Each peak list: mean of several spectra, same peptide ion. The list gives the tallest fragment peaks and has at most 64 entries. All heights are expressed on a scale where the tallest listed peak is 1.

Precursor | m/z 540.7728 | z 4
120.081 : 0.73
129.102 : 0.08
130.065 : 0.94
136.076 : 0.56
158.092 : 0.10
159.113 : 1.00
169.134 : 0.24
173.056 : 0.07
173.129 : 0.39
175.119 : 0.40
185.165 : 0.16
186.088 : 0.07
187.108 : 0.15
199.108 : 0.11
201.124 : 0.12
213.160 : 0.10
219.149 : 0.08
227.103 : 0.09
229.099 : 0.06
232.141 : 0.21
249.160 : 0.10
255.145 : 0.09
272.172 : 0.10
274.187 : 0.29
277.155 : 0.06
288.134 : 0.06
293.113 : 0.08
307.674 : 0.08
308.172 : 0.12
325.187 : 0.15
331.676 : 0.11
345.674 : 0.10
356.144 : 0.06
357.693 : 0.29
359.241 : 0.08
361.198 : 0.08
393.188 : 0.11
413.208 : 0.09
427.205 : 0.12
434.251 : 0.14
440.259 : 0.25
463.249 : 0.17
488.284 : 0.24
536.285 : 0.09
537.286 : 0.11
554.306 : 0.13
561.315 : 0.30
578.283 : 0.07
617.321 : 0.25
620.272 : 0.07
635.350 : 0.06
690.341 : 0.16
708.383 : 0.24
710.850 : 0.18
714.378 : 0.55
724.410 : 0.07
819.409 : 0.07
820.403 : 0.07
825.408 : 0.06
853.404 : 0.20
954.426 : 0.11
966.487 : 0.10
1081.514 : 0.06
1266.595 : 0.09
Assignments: 159.113 = a2, 120.081 = Imm-F, 136.076 = Imm-Y, 175.119 = y1, 561.315 = y4, 708.383 = y5, 690.341 = int(PVQHPM), 187.108 = b2, 325.187 = int(PVQ), 158.092 = y1-NH3, 361.198 = y2, 620.272 = int(PMYID), 819.409 = y6-NH3
Shortlist:
* SVPVQHPMYIDGQFVTWR	very likely
Molecular formula: C100H146N26O26S
Explained intensity: 34%
Bonds covered: 5 of 17
Protein match: Lactaldehyde dehydrogenase (aldA, P25553)
Residues: 2-19
Residues the ladder does not order: S1-V2, P3-Q13, V15-T16

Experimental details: Taxonomy: Escherichia coli. Method used for fragmentation: HCD.